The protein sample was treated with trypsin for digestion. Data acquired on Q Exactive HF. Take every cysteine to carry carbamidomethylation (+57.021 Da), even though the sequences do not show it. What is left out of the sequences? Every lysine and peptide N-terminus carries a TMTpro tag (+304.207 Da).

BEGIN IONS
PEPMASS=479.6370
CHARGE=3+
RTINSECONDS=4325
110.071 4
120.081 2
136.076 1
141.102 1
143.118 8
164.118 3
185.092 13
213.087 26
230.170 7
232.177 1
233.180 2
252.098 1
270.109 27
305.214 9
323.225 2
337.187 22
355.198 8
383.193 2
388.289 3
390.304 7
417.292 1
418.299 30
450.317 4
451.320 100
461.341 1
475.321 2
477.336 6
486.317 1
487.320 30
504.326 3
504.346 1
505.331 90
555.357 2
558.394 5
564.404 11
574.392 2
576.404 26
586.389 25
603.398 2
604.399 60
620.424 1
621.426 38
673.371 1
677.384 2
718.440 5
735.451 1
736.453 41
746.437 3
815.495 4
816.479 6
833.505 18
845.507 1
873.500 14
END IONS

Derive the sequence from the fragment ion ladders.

Precursor neutral mass is 1435.889 Da (m/z 479.6370, charge state 3+).

With water plus a proton (19.018) as the starting point, the y ladder from the C-terminus reads:
y1 451.320: +432.302 = K(+304.21)
y2 564.404: +113.084 = L/I
y3 621.426: +57.022 = G
y4 736.453: +115.027 = D
y5 833.505: +97.052 = P
Subtract the last y ion from the whole peptide (MH+): 603.39 = an unresolved gap

b ladder, read from the N-terminal end, beginning with a proton (1.007):
b1 418.299: +417.292 = L/I with the terminal +304.21
b2 505.331: +87.032 = S
b3 604.399: +99.068 = V
b5 816.479: +212.080 = a gap that may be D + P (this step gives no order)
b6 873.500: +57.021 = G
End of the b ladder to MH+ - H2O: 545.39 = a gap that may be K(+304.21) + L/I (this step gives no order)

Sequence matched: LSVPDGLK (theoretical mass 1435.890 Da). The ladders do not distinguish L from I.

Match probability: 99%
Identified fragments: 451.32 y1, 564.40 y2, 621.43 y3, 736.45 y4, 833.51 y5, 418.30 b1, 505.33 b2, 604.40 b3, 816.48 b5, 873.50 b6, 718.44 y4-H2O, 815.50 y5-H2O, 487.32 b2-H2O, 586.39 b3-H2O, 390.30 a1, 477.34 a2, 576.40 a3, 845.51 a6, 185.09 int(PD-CO), 213.09 int(PD), 270.11 int(PDG), 383.19 int(PDGL), 305.21 whole tag